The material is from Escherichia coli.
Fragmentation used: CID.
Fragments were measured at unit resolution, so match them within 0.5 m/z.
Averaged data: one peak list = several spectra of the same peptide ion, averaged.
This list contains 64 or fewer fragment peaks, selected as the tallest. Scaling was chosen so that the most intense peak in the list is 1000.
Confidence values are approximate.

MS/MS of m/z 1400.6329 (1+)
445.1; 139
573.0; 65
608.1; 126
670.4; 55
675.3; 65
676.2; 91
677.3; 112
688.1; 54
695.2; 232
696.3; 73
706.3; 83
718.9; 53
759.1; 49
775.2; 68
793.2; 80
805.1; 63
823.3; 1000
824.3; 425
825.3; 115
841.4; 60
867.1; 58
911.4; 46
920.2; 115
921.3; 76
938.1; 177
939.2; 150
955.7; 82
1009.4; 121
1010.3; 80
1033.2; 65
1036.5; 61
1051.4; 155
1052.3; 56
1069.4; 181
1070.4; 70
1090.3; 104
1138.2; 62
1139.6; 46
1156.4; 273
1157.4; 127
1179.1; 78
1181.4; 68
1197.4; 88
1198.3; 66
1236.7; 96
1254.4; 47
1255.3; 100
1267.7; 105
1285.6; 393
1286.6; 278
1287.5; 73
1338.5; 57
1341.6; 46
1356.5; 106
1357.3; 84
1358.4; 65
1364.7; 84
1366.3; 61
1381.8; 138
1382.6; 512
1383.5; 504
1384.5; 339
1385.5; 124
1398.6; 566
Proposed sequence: DEFADGASYLQGK
Assignment confidence: 99%
Modifications: none
Elemental formula: C61H89N15O23
Explained intensity: 56%
Backbone bonds with an ion: 9 of 12
Taxon: Escherichia coli
Order not fixed by the main ion series: A4-D5, G6-A7, G12-K13
Explained peaks: y4 at 445.1, y5 at 608.1, y6-H2O at 677.3, b7-H2O at 688.1, y6 at 695.2, y6 isotope at 696.3, b7 at 706.3, b8-H2O at 775.2, b8 at 793.2, y8 at 823.3, y8 isotope at 824.3, y9-H2O at 920.2, y9-H2O isotope at 921.3, b9-H2O or y9 at 938.1, y10 at 1009.4, y10 isotope at 1010.3, b10-H2O at 1051.4, b10-H2O isotope at 1052.3, b10 at 1069.4, b10 isotope at 1070.4, y11 at 1156.4, y11 isotope at 1157.4, b11 at 1197.4, b11 isotope at 1198.3, y12 at 1285.6, y12 isotope at 1286.6, prec-H2O at 1382.6